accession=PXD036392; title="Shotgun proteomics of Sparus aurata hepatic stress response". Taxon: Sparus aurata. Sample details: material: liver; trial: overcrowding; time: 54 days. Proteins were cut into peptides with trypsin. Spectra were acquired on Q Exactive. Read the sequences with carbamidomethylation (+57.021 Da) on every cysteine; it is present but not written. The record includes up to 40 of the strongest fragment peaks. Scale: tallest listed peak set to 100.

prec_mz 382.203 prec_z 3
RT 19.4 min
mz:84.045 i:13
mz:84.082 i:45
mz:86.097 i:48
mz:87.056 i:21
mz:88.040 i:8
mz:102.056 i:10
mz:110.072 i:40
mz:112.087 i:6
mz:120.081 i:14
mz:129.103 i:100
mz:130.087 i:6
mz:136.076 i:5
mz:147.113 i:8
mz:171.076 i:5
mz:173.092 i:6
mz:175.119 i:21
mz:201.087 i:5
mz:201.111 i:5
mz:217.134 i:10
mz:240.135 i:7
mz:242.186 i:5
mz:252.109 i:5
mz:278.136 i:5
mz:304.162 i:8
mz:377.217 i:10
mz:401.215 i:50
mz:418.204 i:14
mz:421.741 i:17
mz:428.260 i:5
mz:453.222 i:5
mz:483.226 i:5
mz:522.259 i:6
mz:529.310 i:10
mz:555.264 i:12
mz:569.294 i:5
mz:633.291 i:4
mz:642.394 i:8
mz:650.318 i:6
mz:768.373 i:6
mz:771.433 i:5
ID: NSTAELKPER
Confidence in the match: 0.99
Competing matches: -
Modified residues: none
Molecular formula: C47H81N15O18
Share of listed intensity explained: 48%
Protein match: Homogentisate 1,2-dioxygenase (HGD, A0A671WHY1)
Residues the ladder does not order: N1-T3
Annotated peaks:
- immonium E-H2O, 84.045
- immonium K-NH3, 84.082
- immonium L/I, 86.097
- a1, 87.056
- immonium E, 102.056
- immonium R-NH3, 112.087
- y1, 175.119
- y3^2, 201.111
- y2, 304.162
- y6-H2O^2, 377.217
- y3, 401.215
- y7^2, 421.741
- y4, 529.310
- y5, 642.394
- y6, 771.433